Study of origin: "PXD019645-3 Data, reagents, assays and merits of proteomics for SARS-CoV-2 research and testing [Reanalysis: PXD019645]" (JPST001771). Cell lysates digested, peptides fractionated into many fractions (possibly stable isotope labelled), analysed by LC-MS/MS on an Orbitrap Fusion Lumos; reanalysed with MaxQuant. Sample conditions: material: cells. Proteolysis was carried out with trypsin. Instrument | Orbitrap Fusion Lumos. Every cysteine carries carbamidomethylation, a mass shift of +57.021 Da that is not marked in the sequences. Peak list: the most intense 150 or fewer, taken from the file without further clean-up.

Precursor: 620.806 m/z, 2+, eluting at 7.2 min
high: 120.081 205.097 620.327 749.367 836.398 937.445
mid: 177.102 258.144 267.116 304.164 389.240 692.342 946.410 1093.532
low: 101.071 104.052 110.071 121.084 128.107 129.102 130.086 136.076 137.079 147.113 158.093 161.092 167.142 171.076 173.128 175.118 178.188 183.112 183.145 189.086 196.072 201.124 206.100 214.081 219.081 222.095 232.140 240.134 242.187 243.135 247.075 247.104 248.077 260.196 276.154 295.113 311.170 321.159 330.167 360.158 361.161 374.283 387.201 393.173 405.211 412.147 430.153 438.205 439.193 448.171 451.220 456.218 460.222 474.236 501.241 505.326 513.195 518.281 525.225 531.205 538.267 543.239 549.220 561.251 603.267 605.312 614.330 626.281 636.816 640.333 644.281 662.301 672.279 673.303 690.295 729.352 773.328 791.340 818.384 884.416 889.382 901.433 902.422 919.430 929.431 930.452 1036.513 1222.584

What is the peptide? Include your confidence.
FGVTSGSSELEK
Reliability: 99%

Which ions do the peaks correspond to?
120.081 Imm-F, 121.084 Imm-F M+1, 129.102 y1-H2O, 130.086 y1-NH3, 147.113 y1, 161.092 int TS-CO, 171.076 int TS-H2O, 173.128 int VT-CO, 177.102 a2, 183.112 int VT-H2O, 189.086 int TS, 201.124 int VT, 205.097 b2, 206.100 b2 M+1, 243.135 int EL, 258.144 y2-H2O, 276.154 y2, 304.164 b3, 330.167 int SEL, 387.201 b4-H2O, 389.240 y3, 405.211 b4, 460.222 y9-H2O++, 474.236 b5-H2O, 518.281 y4, 538.267 y11-H2O++, 605.312 y5, 692.342 y6, 749.367 y7, 818.384 y8-H2O, 836.398 y8, 919.430 y9-H2O, 937.445 y9, 1036.513 y10, 1093.532 y11

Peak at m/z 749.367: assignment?
m/z 749.367 is assigned as y7, that is, the last 7 residues (GSSELEK), charge 1+.

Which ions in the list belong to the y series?
y1, y2, y3, y4, y5, y6, y7, y8, y9, y10 and y11.

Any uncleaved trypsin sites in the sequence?
No site was missed.